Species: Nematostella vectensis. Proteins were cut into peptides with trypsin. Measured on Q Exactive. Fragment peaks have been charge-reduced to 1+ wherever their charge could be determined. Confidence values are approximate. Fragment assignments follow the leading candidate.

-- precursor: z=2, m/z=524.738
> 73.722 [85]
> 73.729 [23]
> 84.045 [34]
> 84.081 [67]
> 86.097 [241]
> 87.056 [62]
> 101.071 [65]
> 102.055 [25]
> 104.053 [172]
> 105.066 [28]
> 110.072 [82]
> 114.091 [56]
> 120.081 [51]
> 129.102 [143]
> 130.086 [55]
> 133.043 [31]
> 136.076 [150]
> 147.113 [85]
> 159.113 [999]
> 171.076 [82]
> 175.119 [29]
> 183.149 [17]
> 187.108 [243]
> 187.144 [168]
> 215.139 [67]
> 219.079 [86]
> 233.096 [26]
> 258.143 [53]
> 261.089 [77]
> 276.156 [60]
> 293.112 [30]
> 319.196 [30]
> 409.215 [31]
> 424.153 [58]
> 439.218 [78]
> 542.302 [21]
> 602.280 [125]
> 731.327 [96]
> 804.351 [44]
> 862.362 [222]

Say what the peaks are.
- immonium E-H2O, 84.05
- immonium K-NH3, 84.08
- immonium E, 102.06
- immonium M, 104.05
- y1-H2O, 129.10
- y1-NH3, 130.09
- immonium Y, 136.08
- y1, 147.11
- a2, 159.11
- b2, 187.11
- internal ME-CO, 233.10
- y2-H2O, 258.14
- internal ME, 261.09
- y2, 276.16
- internal EY, 293.11
- internal MEY, 424.15
- y3, 439.22
- y4, 602.28
- y5, 731.33
- y6, 862.36

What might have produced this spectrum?
#1 SVMEYYEK 0.99

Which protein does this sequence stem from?
UspA domain-containing protein (NEMVEDRAFT_v1g240837, A7RUT2), residues 79 to 86.

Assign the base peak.
m/z 159.113 is identified as a2, representing the first 2 residues (SV), charge 1+, minus CO.